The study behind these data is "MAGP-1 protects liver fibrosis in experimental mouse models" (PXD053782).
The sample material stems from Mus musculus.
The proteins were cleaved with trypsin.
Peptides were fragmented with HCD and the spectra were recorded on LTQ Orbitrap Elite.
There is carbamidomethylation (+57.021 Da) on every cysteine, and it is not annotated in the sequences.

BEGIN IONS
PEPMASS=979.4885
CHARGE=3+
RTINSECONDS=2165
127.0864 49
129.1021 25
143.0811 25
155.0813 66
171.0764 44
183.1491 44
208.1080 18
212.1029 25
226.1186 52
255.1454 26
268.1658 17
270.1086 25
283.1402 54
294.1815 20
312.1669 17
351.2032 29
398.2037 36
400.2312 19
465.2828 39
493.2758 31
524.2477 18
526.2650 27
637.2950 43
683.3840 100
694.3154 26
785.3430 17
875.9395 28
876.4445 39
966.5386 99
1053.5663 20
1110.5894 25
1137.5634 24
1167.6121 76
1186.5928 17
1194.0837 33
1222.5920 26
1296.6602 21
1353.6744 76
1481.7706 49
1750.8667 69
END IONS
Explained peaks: 400.2312: y4, 683.3840: y7 +P(+15.99)GI, 966.5386: y10 +P(+15.99)GL, 1053.5663: y11 +S, 1110.5894: y12 +G, 1167.6121: y13 +G, 1296.6602: y14 +E, 1353.6744: y15 +G, 1481.7706: y16 +K, 1750.8667: y19 +PGD, 875.9395: y19++, 1137.5634: y25++, 1194.0837: y26++ +P(+15.99), 1222.5920: y27++ +G, 155.0813: b2 +GP, 226.1186: b3 +A, 283.1402: b4 +G, 493.2758: b6 +PI, 1186.5928: b14, 255.1454: y2-NH3, 312.1669: y3-NH3, 208.1080: b3-H2O, 127.0864: a2, 465.2828: a6, 143.0811: internal GP(+15.99)-CO, 171.0764: internal GP(+15.99), 268.1658: internal GPI, 270.1086: internal PGD, 398.2037: internal PGDK, 524.2477: internal P(+15.99)GPAGQ, 876.4445: y19++ M+1
Leading candidate: GPAGPIGP(+15.99)P(+15.99)GPAGQPGDKGEGGSP(+15.99)GLP(+15.99)GIAGPR
Match confidence: tentative
Alternatives: GPAGPIGPP(+15.99)GP(+15.99)AGQPGDKGEGGSP(+15.99)GLP(+15.99)GIAGPR [speculative]
Measured neutral mass: 2935.444 Da